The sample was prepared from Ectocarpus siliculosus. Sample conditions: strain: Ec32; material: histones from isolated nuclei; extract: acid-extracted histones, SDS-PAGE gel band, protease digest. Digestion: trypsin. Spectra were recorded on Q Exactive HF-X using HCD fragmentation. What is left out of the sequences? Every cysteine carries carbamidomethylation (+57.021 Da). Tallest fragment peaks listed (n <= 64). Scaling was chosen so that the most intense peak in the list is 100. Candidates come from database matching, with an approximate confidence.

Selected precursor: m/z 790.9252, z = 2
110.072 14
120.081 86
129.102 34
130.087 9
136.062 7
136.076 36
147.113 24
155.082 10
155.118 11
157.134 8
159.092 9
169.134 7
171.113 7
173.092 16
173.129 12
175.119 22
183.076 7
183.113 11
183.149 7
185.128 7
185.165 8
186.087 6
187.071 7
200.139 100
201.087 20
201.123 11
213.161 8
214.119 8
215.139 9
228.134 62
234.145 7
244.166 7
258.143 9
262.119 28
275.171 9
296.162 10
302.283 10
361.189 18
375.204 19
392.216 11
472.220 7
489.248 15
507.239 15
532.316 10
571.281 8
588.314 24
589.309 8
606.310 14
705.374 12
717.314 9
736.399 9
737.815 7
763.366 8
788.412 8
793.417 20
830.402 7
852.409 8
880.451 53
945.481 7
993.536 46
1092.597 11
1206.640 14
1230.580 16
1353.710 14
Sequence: NIFNVISGGFGTVQK
P(correct): 0.99
Next best: none
Mods: none
Theoretical neutral mass: 1579.8358 Da
Precursor error: +0.0 ppm
Intensity explained: 65%
Taxon: Ectocarpus siliculosus
Residues the ladder does not order: N1-I2, G9-F10, G11-V13
Annotated peaks: 200.139 (a2), 120.081 (imm. F), 228.134 (b2), 880.451 (y9), 993.536 (y10), 129.102 (y1-H2O), 262.119 (internal-FN), 588.314 (b5), 147.113 (y1), 793.417 (y8), 375.204 (b3), 361.189 (internal-FNV), 489.248 (b4), 1353.710 (y13), 1206.640 (y12), 173.129 (internal-IS-CO), 183.113 (internal-IS-H2O), 201.123 (internal-IS), 1092.597 (y11), 532.316 (y5), 130.087 (y1-NH3), 275.171 (y2), 736.399 (y7), 258.143 (y2-NH3), 185.165 (internal-VI-CO), 213.161 (internal-VI), 571.281 (b5-NH3), 214.119 (internal-NV), 472.220 (b4-NH3)